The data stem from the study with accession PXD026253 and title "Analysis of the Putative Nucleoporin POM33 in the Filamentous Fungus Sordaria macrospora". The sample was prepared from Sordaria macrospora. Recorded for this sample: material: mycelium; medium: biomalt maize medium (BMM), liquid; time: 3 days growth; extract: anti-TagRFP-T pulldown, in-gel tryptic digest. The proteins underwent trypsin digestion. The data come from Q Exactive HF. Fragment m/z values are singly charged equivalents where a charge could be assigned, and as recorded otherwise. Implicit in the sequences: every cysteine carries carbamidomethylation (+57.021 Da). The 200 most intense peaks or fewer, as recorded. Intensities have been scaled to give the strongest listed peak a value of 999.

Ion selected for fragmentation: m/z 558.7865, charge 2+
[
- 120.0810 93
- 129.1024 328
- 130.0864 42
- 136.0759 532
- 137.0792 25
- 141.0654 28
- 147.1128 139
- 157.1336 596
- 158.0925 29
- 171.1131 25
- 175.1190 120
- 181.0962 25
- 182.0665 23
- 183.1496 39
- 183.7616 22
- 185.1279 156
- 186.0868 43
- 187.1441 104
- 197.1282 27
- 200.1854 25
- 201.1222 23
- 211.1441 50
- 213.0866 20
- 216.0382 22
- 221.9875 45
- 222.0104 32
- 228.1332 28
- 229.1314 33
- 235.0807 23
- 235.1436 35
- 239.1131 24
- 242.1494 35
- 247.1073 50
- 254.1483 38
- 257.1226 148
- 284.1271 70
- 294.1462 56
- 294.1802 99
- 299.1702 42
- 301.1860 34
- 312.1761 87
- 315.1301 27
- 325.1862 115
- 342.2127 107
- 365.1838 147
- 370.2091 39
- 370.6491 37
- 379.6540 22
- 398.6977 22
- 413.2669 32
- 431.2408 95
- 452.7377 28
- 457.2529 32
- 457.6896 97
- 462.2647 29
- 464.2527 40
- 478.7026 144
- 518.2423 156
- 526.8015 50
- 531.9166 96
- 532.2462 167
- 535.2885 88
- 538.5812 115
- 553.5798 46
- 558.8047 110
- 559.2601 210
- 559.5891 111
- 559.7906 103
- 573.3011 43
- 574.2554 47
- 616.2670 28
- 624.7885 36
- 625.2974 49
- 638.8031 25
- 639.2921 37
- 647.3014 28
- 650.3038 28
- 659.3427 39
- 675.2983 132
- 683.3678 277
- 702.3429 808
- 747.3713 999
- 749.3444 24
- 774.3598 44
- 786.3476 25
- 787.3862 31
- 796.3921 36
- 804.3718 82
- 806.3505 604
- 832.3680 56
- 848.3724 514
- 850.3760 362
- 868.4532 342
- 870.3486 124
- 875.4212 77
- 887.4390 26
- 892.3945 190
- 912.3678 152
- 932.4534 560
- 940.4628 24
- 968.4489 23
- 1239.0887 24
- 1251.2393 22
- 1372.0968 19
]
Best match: ALGGAPDAVAM(ox)K
Chance of being right: 90%
Competing matches: -
Modifications: oxidation on M11
Matched intensity: 36%
Backbone bonds with an ion: 9 of 11
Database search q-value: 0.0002
From protein: Uncharacterized protein (SMACR_07181, A0A8S8ZLZ4)
Location: 22-33
Protein's organism: Sordaria macrospora
Measured neutral mass: 1115.558 Da
Residues the ladder does not order: A1-L2, P6-D7
Peak assignments: 129.1024 = y1-H2O; 130.0864 = y1-NH3; 147.1128 = y1; 157.1336 = a2; 185.1279 = b2; 186.0868 = internal GGA; 228.1332 = internal LGG; 242.1494 = b3; 294.1462 = y2; 299.1702 = b4; 301.1860 = y3-CH4SO; 342.2127 = a5; 365.1838 = y3; 370.2091 = b5; 464.2527 = y4; 535.2885 = y5; 683.3678 = y7-CH4SO; 747.3713 = y7; 868.4532 = y10-CH4SO; 875.4212 = y9; 932.4534 = y10